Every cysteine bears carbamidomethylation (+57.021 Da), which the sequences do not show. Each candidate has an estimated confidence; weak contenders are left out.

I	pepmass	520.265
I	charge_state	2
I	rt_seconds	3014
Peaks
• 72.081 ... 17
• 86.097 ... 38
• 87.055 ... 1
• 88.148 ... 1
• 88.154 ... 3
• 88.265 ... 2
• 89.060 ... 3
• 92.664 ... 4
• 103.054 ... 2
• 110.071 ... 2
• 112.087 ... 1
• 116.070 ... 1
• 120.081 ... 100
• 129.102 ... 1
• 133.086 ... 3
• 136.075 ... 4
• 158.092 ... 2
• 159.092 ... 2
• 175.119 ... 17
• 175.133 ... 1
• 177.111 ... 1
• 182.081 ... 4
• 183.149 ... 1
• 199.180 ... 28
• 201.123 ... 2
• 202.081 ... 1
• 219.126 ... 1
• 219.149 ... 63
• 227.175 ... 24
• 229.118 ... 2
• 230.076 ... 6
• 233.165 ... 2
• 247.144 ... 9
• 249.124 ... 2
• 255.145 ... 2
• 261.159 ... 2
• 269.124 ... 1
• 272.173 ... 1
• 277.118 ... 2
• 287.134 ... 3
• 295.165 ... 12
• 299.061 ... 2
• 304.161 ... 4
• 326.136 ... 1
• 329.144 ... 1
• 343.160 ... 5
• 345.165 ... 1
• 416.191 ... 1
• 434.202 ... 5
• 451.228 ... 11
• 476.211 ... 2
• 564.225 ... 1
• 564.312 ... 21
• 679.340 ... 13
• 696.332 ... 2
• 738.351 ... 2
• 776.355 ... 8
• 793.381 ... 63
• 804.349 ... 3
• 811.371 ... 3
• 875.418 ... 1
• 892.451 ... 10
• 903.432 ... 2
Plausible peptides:
1. FVNDIFER [0.99]
Modified residues: none; Intensity explained: 77%; Backbone bonds with an ion: 7 of 7; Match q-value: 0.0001; Specificity: one end was not made by the enzyme; Residues the ladder does not order: none
Fragment matches: [(72.081, "immonium V"), (86.097, "immonium L/I"), (87.055, "immonium N"), (112.087, "immonium R-NH3"), (120.081, "immonium F"), (158.092, "y1-NH3+"), (175.119, "y1+"), (201.123, "internal DI-CO"), (202.081, "internal ND-CO"), (219.149, "a2+"), (229.118, "internal DI"), (230.076, "internal ND"), (233.165, "internal IF-CO"), (247.144, "b2+"), (249.124, "internal FE-CO"), (261.159, "internal IF"), (277.118, "internal FE"), (287.134, "y2-NH3+"), (304.161, "y2+"), (329.144, "internal VND"), (343.160, "internal NDI"), (434.202, "y3-NH3+"), (451.228, "y3+"), (476.211, "b4+"), (564.312, "y4+"), (679.340, "y5+"), (776.355, "y6-NH3+"), (793.381, "y6+"), (875.418, "y7-NH3+"), (892.451, "y7+")]

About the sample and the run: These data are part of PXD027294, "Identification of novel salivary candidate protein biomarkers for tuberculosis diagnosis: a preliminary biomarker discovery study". Sample: Homo sapiens. Salivary proteins methanol/chloroform precipitated, FASP trypsin digestion, C18 desalting; nanoLC C18 (60 min 6-40% acetonitrile gradient) on Q Exactive Orbitrap, top-10 data-dependent acquisition, positive mode. Recorded for this sample: material: saliva. Digest: trypsin. Spectra were acquired by HCD fragmentation; the instrument was Q Exactive.